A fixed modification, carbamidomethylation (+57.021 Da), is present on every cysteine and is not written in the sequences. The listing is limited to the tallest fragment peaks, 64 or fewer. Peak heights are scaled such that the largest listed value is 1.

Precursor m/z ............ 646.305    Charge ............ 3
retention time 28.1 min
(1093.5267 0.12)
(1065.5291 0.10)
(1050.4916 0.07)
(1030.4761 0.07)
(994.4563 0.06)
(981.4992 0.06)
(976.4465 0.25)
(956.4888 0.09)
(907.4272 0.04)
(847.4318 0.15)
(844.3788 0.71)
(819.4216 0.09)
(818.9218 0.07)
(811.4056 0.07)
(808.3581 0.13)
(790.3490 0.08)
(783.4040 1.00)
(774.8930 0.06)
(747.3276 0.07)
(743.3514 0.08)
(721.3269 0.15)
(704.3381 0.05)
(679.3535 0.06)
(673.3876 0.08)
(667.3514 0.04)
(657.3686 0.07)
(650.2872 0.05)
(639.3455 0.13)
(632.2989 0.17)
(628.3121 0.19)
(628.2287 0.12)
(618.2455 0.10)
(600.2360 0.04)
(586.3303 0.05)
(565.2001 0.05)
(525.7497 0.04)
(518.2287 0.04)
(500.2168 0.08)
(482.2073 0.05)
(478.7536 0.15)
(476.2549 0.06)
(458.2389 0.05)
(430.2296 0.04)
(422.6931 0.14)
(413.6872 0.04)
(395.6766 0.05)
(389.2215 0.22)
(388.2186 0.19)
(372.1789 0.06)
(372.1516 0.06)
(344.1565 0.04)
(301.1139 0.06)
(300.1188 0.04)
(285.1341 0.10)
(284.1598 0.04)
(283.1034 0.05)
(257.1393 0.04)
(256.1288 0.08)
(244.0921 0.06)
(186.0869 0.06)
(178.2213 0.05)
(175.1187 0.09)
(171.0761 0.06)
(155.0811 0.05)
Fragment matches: 175.1187 is y1 +R; 458.2389 is y4 +GPE; 632.2989 is y6 +SS; 747.3276 is y7 +D; 844.3788 is y8 +P; 422.6931 is y8^2+; 1030.4761 is y10 +SV; 650.2872 is b5; 721.3269 is b6 +A; 808.3581 is b7 +S; 907.4272 is b8 +V; 994.4563 is b9 +S; 1093.5267 is b10 +V; 413.6872 is y8-18^2+; 790.3490 is b7-18; 395.6766 is b7-18^2+; 976.4465 is b9-18; 1065.5291 is a10; 284.1598 is internal SVP; 300.1188 is internal PDS
Best hit: RTDYNASVSVPDSSGPER
Confidence: 0.99
PTMs: none
Formula: C79H125N25O32
Cleavages seen: 10 of 17
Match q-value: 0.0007
Protein match: Heterogeneous nuclear ribonucleoprotein K (HNRNPK, P61978)
Precursor neutral mass: 1935.893 Da
Specificity: one end was not made by the enzyme

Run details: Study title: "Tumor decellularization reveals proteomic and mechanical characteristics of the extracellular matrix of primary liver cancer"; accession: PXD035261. Sample organism: Homo sapiens. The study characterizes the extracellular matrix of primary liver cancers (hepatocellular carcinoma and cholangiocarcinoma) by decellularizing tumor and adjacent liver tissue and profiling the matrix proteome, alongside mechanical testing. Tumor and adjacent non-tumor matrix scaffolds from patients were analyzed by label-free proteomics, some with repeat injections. Digestion enzyme: trypsin. Instrument: Orbitrap Fusion Lumos, HCD.